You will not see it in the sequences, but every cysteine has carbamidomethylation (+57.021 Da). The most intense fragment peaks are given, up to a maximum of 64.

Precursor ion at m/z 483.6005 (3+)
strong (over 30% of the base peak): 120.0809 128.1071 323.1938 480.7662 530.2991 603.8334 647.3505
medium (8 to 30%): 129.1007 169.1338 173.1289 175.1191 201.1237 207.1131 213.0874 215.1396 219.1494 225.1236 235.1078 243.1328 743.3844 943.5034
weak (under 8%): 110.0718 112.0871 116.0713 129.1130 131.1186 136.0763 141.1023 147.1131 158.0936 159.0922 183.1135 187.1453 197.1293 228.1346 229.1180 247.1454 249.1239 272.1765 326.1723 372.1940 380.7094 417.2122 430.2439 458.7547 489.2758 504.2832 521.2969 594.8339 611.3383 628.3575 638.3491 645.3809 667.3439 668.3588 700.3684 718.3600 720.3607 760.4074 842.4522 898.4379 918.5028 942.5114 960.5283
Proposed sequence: [+42.0106]-LSFVTVDSNLRR
Est. probability: 90%
Other possibilities: n/a
Modifications: acetylation on the N-terminus; Calculated mass: 1447.7783 Da; Precursor mass error: +0.9 ppm; Intensity explained: 83%; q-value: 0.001; Source protein: Alpha-2-macroglobulin (A2M, Q7SIH1); Location: 350-361; Neutral mass: 1447.780 Da; Stretches of unproven order: S8-R11
Fragment annotation: Imm-R-NH3 (112.0871); Imm-F (120.0809); a1 (128.1071); Imm-R (129.1130); y1-NH3 (158.0936); internal VT-CO (173.1289); y1 (175.1191); internal VT-H2O (183.1135); internal VT (201.1237); internal SF-CO (207.1131); a2 (215.1396); internal FV-CO (219.1494); b2-H2O (225.1236); internal NL (228.1346); internal SF (235.1078); b2 (243.1328); internal FV (247.1454); y5++ (323.1938); b3-H2O (372.1940); y6++ (380.7094); y7++ (430.2439); y8++ (480.7662); b4 (489.2758); y9-H2O++ (521.2969); y9++ (530.2991); y10-H2O++ (594.8339); y10++ (603.8334); y5-NH3 (628.3575); y11-H2O++ (638.3491); y5 (645.3809); y11++ (647.3505); y6-NH3 (743.3844); y6 (760.4074); y7-NH3 (842.4522); y8-H2O (942.5114); y8-NH3 (943.5034); y8 (960.5283)

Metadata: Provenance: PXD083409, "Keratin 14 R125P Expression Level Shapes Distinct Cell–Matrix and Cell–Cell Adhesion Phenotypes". The sample originates from Homo sapiens. Experimental condition: material: integrin adhesion complexes from keratinocytes; time: 72 h culture; extract: DTBP-crosslinked integrin adhesion complex isolation, in-gel trypsin digestion. The digest was prepared with trypsin. The instrument in this experiment was Q Exactive HF.